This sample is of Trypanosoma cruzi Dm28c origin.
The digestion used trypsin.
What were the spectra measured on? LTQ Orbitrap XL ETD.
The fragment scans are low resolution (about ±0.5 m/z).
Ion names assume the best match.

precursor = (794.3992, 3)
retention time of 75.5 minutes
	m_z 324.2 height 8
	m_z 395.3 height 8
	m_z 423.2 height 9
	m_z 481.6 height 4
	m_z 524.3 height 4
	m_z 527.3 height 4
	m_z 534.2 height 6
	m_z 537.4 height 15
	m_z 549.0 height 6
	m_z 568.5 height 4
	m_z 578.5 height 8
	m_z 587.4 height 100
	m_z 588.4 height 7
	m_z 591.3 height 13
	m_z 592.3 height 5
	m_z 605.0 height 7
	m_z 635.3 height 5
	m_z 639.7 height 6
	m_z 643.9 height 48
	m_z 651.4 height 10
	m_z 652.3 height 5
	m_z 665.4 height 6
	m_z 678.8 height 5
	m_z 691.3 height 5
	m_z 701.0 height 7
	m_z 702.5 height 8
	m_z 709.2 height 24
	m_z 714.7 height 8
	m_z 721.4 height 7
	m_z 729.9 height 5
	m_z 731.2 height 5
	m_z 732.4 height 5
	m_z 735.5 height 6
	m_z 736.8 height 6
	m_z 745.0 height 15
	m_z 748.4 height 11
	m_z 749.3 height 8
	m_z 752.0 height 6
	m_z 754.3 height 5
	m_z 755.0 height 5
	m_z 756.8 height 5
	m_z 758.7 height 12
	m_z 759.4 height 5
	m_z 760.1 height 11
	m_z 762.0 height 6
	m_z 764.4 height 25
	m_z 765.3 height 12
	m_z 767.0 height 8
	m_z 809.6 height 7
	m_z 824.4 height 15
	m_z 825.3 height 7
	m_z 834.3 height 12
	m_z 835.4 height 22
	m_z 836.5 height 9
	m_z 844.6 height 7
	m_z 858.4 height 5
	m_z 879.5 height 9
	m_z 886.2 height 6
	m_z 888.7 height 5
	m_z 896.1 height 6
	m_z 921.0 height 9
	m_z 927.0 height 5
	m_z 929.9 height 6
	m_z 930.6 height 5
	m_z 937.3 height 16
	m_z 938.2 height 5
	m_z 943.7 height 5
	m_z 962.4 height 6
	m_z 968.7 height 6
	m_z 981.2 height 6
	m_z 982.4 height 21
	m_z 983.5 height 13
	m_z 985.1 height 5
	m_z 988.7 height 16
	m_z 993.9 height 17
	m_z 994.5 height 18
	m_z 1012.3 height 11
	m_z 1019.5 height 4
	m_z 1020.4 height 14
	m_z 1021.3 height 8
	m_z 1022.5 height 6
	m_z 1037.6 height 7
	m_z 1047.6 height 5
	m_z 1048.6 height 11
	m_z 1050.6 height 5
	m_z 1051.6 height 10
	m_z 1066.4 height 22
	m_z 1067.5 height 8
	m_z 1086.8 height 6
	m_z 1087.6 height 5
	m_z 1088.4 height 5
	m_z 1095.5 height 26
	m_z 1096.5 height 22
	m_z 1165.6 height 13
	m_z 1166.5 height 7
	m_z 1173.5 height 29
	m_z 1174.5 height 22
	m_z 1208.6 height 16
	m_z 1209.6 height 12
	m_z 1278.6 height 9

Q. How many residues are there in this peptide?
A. The peptide has 23 residues.

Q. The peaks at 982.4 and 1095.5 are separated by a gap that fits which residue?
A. The difference is 113.1, which corresponds to leucine or isoleucine (L/I), residue mass 113.1.

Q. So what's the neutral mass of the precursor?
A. The m/z less the proton mass (1.00728), all multiplied by 3, is 2380.176 Da.

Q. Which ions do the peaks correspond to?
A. y5 = 534.2, y6 +G = 591.3, y9 +GGE = 834.3, y10 +Q = 962.4, y12 +PN = 1173.5, y12 2+ = 587.4, y13 2+ +L = 643.9, y18 2+ = 929.9, y19 2+ +Q = 993.9, b6 = 651.4, b7 +L = 764.4, b8 +A = 835.4, b9 +F = 982.4, b10 +L = 1095.5, b11 +L = 1208.6, y18-H2O 2+ = 921.0, y6 iso1 = 592.3, b6 iso1 = 652.3, b7 iso1 = 765.3, b8 iso1 = 836.5, b9 iso1 = 983.5, b10 iso1 = 1096.5, y12 iso1 = 1174.5, b11 iso1 = 1209.6

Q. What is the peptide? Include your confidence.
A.
- [Gln->pyro-Glu]-QPSVQQLAFLLPNQGGEGSSGQR (99%)

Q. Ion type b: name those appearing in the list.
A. b6, b7, b8, b9, b10 and b11.

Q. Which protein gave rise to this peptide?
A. Kinetoplast DNA-associated protein (TCDM_06077, V5BCP2), residues 392 to 414.